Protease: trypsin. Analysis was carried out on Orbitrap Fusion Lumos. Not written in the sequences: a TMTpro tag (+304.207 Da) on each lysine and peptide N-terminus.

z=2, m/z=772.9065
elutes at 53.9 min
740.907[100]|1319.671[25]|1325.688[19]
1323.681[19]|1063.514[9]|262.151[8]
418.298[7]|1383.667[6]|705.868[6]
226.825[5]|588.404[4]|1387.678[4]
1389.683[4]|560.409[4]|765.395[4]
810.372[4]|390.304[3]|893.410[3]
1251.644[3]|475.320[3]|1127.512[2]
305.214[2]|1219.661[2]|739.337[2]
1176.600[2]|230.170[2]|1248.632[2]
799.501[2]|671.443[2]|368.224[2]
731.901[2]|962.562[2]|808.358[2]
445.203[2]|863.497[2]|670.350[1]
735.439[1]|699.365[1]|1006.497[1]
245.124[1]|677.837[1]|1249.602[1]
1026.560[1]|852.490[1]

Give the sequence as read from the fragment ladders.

The precursor's neutral mass is 1543.798 Da, given m/z 772.9065 and charge 2+.

y series, read from the C-terminus, beginning at water plus a proton (19.018):
y2 262.151: +243.133 = a mass that would fit R + S
y(n) 739.337: +477.186 = a gap, left open
y(n) 810.372: +71.035 = A
y(n) 1127.512: +317.140 = a gap, left open
Subtracting the last y ion from MH+: 417.29 = L/I with the terminal +304.21

b series, N-terminal residue first, counted from a proton (1.007):
b1 418.298: +417.291 = L/I with the terminal +304.21
b2 475.320: +57.022 = G
b3 588.404: +113.084 = L/I
b4 735.439: +147.035 = M(+15.99)
b(n) 863.497: +128.058 = a mass that would fit Q, or A + G
b(n) 1026.560: +163.063 = Y

The complement of y 739.337 lies 57.02 from b 863.497: G
The complement of y 262.151 lies 257.10 from b 1026.560: a mass that would fit A + W, or E + Q

These steps get as far as LGLM(ox)AGY<257.10><243.133>, leaving the gaps open. L stands for leucine or isoleucine, which have the same mass.

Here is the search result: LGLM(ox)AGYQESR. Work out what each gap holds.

The gap of 257.10 is QE, calculated 257.101.
The gap of 243.133 is SR, calculated 243.133.
The peptide's calculated mass is 1543.799 Da.

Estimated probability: 99%
Peak annotations: 262.151 y2, 739.337 y6, 810.372 y7, 1127.512 y10, 418.298 b1, 475.320 b2, 588.404 b3, 735.439 b4, 863.497 b6, 1026.560 b7, 245.124 y2-NH3, 893.410 y8-CH4SO, 1006.497 y9-CH4SO, 1063.514 y10-CH4SO, 671.443 b4-CH4SO, 799.501 b6-CH4SO, 962.562 b7-CH4SO, 1219.661 b9-CH4SO, 390.304 a1, 560.409 a3, 740.907 parent-CH4SO 2+, 305.214 intact tag